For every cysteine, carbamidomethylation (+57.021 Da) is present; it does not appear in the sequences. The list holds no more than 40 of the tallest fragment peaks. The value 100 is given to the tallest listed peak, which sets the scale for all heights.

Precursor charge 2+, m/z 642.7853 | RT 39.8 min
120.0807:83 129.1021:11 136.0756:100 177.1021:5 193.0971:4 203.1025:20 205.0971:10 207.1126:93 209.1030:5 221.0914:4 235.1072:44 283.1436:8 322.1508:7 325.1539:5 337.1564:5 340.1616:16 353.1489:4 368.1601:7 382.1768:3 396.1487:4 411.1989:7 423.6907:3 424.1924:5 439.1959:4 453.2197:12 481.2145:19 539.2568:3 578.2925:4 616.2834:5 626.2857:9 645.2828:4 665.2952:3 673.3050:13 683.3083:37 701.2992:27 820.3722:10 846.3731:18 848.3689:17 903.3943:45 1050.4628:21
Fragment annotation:
  120.0807 imm F
  136.0756 imm Y
  177.1021 int. FG-CO
  193.0971 int. GY-CO
  203.1025 y2
  205.0971 int. FG
  207.1126 a2
  209.1030 int. AH
  221.0914 int. GY
  235.1072 b2
  322.1508 y3-H2O
  340.1616 y3
  368.1601 int. YFG
  382.1768 b3
  411.1989 y4
  423.6907 y8++
  424.1924 int. SQAH
  439.1959 b4
  539.2568 y5
  626.2857 y6
  665.2952 y7-H2O
  683.3083 y7
  846.3731 y8
  903.3943 y9
  1050.4628 y10
What it could be:
* AYFGYGSQAHPS (0.99)
PTMs: none; Calculated monoisotopic mass: 1283.5571 Da; Error: -0.8 ppm; Intensity explained: 79%; Termini: one end was not made by the enzyme

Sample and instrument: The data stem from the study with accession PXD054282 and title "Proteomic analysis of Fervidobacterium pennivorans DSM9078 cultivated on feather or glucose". Sample origin: Fervidobacterium pennivorans DSM 9078. Conditions of this sample: strain: DSM 9078; genome: CP003260. Protein digestion was performed with trypsin. The data come from Orbitrap Exploris 480.